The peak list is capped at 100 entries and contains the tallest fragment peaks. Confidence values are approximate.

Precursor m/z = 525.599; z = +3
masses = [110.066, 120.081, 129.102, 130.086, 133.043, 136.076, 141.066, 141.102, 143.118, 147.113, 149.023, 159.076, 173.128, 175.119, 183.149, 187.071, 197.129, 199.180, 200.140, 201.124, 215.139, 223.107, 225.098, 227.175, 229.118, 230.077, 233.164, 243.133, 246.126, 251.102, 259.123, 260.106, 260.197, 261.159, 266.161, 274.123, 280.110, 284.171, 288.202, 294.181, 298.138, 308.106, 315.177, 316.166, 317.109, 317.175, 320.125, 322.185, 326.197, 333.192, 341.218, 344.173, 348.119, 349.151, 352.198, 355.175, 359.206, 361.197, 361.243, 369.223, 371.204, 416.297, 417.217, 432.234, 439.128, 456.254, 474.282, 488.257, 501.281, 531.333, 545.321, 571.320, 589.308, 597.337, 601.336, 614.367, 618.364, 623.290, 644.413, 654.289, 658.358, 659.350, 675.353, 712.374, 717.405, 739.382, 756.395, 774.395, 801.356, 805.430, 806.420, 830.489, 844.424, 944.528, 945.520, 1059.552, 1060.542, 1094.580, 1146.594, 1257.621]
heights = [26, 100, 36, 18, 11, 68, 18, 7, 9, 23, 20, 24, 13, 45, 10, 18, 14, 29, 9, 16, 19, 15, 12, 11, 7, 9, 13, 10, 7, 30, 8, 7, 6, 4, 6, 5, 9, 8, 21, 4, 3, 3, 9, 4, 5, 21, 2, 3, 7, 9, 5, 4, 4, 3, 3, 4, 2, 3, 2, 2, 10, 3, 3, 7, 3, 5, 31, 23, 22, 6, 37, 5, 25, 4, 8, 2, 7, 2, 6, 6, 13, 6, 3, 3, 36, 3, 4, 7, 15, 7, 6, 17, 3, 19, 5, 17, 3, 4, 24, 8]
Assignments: 159.08 is a2 | 175.12 is y1 | 187.07 is b2 | 288.20 is y2 | 317.11 is int(SN[+0.9840]N) | 359.21 is y5²⁺ | 474.28 is y3 | 589.31 is y4 | 717.41 is y5 | 830.49 is y6 | 944.53 is y7 | 1059.55 is y8 | 1146.59 is y9 | 1257.62 is y10-H2O
Best hit: GELESN[+0.9840]NIKDWIR - 55%; else GELESNN[+0.9840]IKDWIR - 45%
The site of the modification is ambiguous.
Precursor neutral mass: 1573.775 Da

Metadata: Sample origin: Schistosoma mansoni. Experimental condition: material: male posterior third (back end); time: adult, 45 days after mouse infection; sex: male. The peptides result from digestion with trypsin.